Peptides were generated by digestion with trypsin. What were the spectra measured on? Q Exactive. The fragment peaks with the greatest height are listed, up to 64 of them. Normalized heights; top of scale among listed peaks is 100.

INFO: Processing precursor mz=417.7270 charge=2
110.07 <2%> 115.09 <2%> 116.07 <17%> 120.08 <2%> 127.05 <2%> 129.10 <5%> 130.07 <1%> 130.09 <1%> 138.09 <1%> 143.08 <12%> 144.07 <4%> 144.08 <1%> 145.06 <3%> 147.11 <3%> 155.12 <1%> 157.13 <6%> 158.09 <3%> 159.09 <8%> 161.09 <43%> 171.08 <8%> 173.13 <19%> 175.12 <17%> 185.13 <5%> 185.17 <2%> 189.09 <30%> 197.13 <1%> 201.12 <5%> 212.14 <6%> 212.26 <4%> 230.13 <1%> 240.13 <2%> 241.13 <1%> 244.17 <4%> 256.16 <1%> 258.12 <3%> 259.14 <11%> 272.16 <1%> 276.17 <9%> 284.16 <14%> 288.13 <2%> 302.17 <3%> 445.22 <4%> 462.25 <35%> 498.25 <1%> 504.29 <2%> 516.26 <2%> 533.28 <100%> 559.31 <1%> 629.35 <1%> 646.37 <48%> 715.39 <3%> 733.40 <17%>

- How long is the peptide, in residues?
  It has 7 residues.

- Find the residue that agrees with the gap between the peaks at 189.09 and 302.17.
  The interval measures 113.08 and matches leucine or isoleucine (L/I), residue mass 113.08.

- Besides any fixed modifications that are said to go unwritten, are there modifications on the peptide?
  No reportable modification.

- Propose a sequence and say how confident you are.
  {"TSIAWTR": "99%"}

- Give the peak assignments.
  175.12 (y1 +R), 276.17 (y2 +T), 462.25 (y3 +W), 533.28 (y4 +A), 646.37 (y5 +I), 733.40 (y6 +S), 189.09 (b2 +TS), 302.17 (b3 +I), 158.09 (y1-NH3), 259.14 (y2-NH3), 445.22 (y3-NH3), 516.26 (y4-NH3), 715.39 (y6-H2O), 171.08 (b2-H2O), 284.16 (b3-H2O), 161.09 (a2), 157.13 (int(IA-CO)), 173.13 (int(SI-CO)), 185.13 (int(IA)), 201.12 (int(SI)), 230.13 (int(AW-CO)), 258.12 (int(AW)), 272.16 (int(SIA)), 288.13 (int(WT)), 159.09 (imm. W)